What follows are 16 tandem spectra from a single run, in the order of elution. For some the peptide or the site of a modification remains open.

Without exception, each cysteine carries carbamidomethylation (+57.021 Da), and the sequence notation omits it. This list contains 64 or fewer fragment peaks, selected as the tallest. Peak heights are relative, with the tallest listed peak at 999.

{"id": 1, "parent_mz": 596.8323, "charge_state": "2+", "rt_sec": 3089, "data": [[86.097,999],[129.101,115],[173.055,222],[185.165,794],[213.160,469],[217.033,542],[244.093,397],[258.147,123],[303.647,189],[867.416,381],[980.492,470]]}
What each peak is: 867.416 is y7, 980.492 is y8, 213.160 is b2, 129.101 is y1-H2O, 258.147 is y2-NH3, 185.165 is a2, 86.097 is imm L/I
Top candidate: LVINSDLYQK
Confidence: about even, 60%

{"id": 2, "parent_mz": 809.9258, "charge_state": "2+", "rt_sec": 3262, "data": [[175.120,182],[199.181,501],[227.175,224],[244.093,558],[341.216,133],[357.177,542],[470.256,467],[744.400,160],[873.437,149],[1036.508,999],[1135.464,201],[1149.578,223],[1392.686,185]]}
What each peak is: 744.400 is y7, 873.437 is y8, 1036.508 is y9, 1149.578 is y10, 1392.686 is y12, 227.175 is b2, 341.216 is b3, 470.256 is b4, 199.181 is a2, 244.093 is int(NE), 357.177 is int(INE)
Top candidate: IINEIYENGNALQK
Confidence: highly likely, 90%
Mods: none
Explained intensity: 92%
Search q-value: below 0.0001

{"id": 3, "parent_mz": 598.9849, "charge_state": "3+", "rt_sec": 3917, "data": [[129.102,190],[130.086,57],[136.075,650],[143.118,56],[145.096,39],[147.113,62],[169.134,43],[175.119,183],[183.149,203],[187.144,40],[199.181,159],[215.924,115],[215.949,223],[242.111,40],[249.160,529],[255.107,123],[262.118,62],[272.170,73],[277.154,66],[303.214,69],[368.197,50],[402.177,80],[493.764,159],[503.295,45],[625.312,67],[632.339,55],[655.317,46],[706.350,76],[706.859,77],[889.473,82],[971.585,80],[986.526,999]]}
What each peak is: 175.119 is y1, 303.214 is y2, 503.295 is y4, 632.339 is y5, 889.473 is y8, 986.526 is y9, 493.764 is y9 2+, 277.154 is b2, 249.160 is a2, 242.111 is int(PGS), 262.118 is int(FN), 136.075 is imm Y
Top candidate: YIFNGTIPGSIEAEKR
Confidence: highly likely, 90%
Mods: none
Explained intensity: 61%
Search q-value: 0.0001

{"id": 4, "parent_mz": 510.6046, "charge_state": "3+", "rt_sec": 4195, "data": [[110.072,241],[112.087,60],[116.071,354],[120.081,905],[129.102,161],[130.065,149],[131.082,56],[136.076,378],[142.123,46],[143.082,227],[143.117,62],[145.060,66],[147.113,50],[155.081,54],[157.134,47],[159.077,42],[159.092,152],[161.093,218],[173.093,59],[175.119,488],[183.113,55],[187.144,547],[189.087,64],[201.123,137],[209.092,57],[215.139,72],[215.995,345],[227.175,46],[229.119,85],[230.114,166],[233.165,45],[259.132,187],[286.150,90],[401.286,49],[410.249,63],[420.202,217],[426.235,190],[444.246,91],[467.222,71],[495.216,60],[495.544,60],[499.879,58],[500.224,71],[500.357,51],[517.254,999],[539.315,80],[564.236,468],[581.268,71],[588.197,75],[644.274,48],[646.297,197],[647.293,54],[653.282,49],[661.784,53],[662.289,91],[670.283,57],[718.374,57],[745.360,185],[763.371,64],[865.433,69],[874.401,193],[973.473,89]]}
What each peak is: 175.119 is y1, 420.202 is y4, 517.254 is y5, 259.132 is y5 2+, 646.297 is y6, 745.360 is y7, 874.401 is y8, 973.473 is y9, 215.139 is b2, 444.246 is b5, 500.224 is y5-NH3, 426.235 is b5-H2O, 539.315 is b6-H2O, 187.144 is a2, 230.114 is int(SAA), 112.087 is imm R-NH3
Top candidate: TISAAIVEVEPGGMR
Confidence: almost certain, 99%
Mods: none
Explained intensity: 40%
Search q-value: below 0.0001

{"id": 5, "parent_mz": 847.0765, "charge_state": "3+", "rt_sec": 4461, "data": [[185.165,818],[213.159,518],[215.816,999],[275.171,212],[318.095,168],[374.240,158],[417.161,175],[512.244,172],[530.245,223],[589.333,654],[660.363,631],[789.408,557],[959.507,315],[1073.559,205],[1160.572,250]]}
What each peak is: 275.171 is y2, 374.240 is y3, 589.333 is y5, 660.363 is y6, 789.408 is y7, 959.507 is y9, 1073.559 is y10, 1160.572 is y11, 213.159 is b2, 530.245 is b5, 185.165 is a2, 318.095 is int(SDD), 417.161 is int(VSDD)
Top candidate: LVSDDVYEAAQTSSNGLEASQVQK
Confidence: highly likely, 90%
Mods: none
Explained intensity: 81%
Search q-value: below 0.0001

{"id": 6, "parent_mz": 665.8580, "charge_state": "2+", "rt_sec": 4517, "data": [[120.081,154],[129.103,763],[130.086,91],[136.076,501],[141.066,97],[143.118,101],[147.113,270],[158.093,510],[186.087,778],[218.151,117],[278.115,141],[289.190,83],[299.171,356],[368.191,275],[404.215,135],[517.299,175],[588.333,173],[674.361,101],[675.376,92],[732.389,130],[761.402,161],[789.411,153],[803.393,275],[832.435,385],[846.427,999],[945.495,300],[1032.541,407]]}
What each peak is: 147.113 is y1, 674.361 is y6, 761.402 is y7, 832.435 is y8, 1032.541 is y10, 186.087 is b2, 299.171 is b3, 129.103 is y1-H2O, 130.086 is y1-NH3, 368.191 is b4-H2O, 158.093 is a2
Top candidate: NAISIASGNWLGK
Confidence: almost certain, 99%
Mods: none
Explained intensity: 53%
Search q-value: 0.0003

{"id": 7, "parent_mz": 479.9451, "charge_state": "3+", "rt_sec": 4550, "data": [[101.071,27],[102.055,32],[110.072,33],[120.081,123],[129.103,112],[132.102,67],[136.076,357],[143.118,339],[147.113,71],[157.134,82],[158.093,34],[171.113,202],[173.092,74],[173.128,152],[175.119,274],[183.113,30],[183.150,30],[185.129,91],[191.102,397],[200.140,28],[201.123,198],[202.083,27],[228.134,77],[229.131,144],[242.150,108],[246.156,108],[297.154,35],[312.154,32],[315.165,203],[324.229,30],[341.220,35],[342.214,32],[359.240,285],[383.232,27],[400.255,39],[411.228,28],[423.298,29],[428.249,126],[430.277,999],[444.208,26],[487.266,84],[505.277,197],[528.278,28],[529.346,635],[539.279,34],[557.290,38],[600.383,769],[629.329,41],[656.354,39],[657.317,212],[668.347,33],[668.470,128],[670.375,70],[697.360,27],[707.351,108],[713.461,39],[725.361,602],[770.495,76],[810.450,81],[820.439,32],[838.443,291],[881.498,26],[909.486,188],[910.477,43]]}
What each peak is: 175.119 is y1, 246.156 is y2, 359.240 is y3, 430.277 is y4, 529.346 is y5, 600.383 is y6, 713.461 is y7, 770.495 is y8, 505.277 is b5, 668.347 is b6, 725.361 is b7, 838.443 is b8, 909.486 is b9, 158.093 is y1-NH3, 229.131 is y2-NH3, 342.214 is y3-NH3, 487.266 is b5-H2O, 707.351 is b7-H2O, 820.439 is b8-H2O, 810.450 is a8, 143.118 is int(GI-CO), 157.134 is int(IA-CO), 171.113 is int(GI), 173.092 is int(AT), 185.129 is int(IA), 242.150 is int(GIA), 341.220 is int(GIAV), 120.081 is imm F, 136.076 is imm Y
Top candidate: KGATFYGIAVALAR
Confidence: almost certain, 98%
Mods: none
Explained intensity: 72%
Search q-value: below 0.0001

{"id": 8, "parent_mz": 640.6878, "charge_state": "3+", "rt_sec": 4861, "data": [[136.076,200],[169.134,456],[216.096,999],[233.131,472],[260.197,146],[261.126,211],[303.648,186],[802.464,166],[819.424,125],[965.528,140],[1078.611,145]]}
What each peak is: 260.197 is y2, 802.464 is y7, 965.528 is y8, 1078.611 is y9, 261.126 is b2, 233.131 is a2, 136.076 is imm Y
Top candidate: M(ox)LGPTGIGVLYGKEDILK
Confidence: highly likely, 90%
Mods: oxidation on M1
Explained intensity: 46%
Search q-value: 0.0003

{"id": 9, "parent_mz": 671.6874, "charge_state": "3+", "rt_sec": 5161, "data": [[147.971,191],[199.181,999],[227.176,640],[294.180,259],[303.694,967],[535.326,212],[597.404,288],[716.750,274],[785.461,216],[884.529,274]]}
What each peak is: 294.180 is y2, 535.326 is y4, 785.461 is y6, 884.529 is y7, 227.176 is b2, 199.181 is a2
Top candidate: ILVSNPDM(ox)DQVLHQLFK
Confidence: highly likely, 90%
Mods: oxidation on M8
Explained intensity: 60%
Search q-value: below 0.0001

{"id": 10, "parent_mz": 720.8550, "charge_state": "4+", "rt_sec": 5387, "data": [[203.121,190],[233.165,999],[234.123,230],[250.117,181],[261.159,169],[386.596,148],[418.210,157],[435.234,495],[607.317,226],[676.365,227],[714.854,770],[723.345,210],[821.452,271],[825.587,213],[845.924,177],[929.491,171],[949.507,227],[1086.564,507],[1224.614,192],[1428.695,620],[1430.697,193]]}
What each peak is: 435.234 is y3, 607.317 is y5, 821.452 is y7, 949.507 is y8, 1086.564 is y9, 1428.695 is y12, 714.854 is y12 2+, 261.159 is b2, 418.210 is y3-NH3, 233.165 is a2
Top candidate: FIETGEITNSVNFPNMHQTLTAPYR
Confidence: highly likely, 90%
Mods: none
Explained intensity: 68%
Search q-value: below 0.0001

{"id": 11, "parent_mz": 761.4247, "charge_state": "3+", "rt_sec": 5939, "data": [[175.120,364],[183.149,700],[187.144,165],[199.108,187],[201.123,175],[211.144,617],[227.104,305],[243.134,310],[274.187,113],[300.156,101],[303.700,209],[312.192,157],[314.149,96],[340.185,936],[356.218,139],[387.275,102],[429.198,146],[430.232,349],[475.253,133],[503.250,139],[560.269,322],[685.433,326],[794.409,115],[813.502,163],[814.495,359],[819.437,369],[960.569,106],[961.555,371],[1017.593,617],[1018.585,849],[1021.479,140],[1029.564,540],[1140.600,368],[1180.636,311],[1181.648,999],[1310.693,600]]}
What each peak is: 430.232 is y4, 819.437 is y7, 1029.564 is y9, 300.156 is b3, 429.198 is b4, 1140.600 is b10
Top candidate: ADIELLEIKDIPIFNKPADK
Confidence: highly likely, 90%
Mods: none
Explained intensity: 16%
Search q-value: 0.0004

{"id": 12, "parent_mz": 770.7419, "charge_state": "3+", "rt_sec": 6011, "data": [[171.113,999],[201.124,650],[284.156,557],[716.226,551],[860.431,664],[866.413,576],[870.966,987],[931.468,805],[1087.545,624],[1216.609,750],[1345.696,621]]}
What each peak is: 860.431 is y8, 931.468 is y9, 1087.545 is y11, 1216.609 is y12, 870.966 is y17 2+, 171.113 is b2
Top candidate: GLVDNAPSVLKEGVAAAEAEELK
Confidence: highly likely, 90%
Mods: none
Explained intensity: 62%
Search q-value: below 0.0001

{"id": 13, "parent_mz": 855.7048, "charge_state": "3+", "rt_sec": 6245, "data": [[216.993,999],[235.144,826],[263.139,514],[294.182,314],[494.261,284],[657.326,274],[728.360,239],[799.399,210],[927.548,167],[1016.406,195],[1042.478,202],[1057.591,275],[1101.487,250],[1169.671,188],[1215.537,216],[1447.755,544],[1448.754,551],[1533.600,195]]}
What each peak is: 294.182 is y2, 494.261 is y4, 657.326 is y5, 728.360 is y6, 799.399 is y7, 1215.537 is y11
Top candidate: NDQDDLQWYTANNMGAAYAEFK
Confidence: highly likely, 90%
Mods: none
Explained intensity: 24%
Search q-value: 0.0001

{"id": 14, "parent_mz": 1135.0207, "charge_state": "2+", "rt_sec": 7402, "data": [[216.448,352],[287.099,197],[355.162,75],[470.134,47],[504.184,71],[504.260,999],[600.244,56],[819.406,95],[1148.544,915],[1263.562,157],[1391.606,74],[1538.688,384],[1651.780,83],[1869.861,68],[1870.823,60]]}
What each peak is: 504.260 is y4, 819.406 is y7, 1148.544 is y10, 1263.562 is y11, 1391.606 is y12, 1538.688 is y13, 1651.780 is y14, 1869.861 is y16, 287.099 is b3, 600.244 is b6-H2O
Top candidate: GNDISMIFQDPMTSLDPTMR
Confidence: highly likely, 90%
Mods: none
Explained intensity: 83%
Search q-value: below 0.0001

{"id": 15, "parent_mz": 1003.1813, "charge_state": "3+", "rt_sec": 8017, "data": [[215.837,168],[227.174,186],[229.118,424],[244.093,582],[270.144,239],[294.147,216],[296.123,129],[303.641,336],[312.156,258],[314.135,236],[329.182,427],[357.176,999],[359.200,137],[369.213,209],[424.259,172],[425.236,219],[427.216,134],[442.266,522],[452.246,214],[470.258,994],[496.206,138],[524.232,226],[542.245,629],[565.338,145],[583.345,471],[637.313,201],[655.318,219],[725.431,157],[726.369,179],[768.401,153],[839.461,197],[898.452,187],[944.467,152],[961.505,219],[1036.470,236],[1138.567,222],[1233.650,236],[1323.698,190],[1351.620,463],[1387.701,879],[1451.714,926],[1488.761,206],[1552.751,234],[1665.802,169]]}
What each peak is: 294.147 is y2, 655.318 is y5, 768.401 is y6, 1138.567 is y9, 1451.714 is y12, 726.369 is y12 2+, 1552.751 is y13, 244.093 is b3, 357.176 is b4, 470.258 is b5, 583.345 is b6, 637.313 is y5-H2O, 961.505 is y8-CH4SO, 1488.761 is y13-CH4SO, 452.246 is b5-H2O, 565.338 is b6-H2O, 329.182 is a4, 442.266 is a5, 227.174 is int(IL), 229.118 is int(DI), 270.144 is int(PTA), 296.123 is int(PSE-H2O), 314.135 is int(PSE), 369.213 is int(PTAV), 427.216 is int(PSEI)
Top candidate: GADILIFDEPTAVLTPSEIQELM(ox)TIM(ox)K
Confidence: highly likely, 90%
Mods: oxidation on M23 and oxidation on M26
Explained intensity: 63%
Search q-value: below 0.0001

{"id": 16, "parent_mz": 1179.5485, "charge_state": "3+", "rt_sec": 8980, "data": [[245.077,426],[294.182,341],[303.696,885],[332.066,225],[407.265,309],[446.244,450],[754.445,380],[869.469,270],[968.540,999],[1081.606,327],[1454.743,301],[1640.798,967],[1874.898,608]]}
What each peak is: 294.182 is y2, 407.265 is y3, 754.445 is y6, 869.469 is y7, 968.540 is y8, 1454.743 is y12, 1640.798 is y14, 1874.898 is y16, 245.077 is int(DE)
Top candidate: LQEAGLLDEDDYNSVSFGEDEEIVDYALLFK
Confidence: highly likely, 90%
Mods: none
Explained intensity: 71%
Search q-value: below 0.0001

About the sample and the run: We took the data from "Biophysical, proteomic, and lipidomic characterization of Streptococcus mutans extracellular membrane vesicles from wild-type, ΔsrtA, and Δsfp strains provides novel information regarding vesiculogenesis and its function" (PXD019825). The material is from Streptococcus mutans serotype C. Streptococcus mutans wild type and deletion mutants of sortase A and the 4'-phosphopantetheinyl transferase Sfp were compared. These runs are the proteomes of cytoplasmic membrane preparations from each strain. The design tests how the gene deletions change the membrane proteome. Experimental condition: material: cytoplasmic membrane; medium: Terleckyj defined medium; genotype: sfp deletion. For digestion, trypsin was used. Data acquired on Q Exactive HF.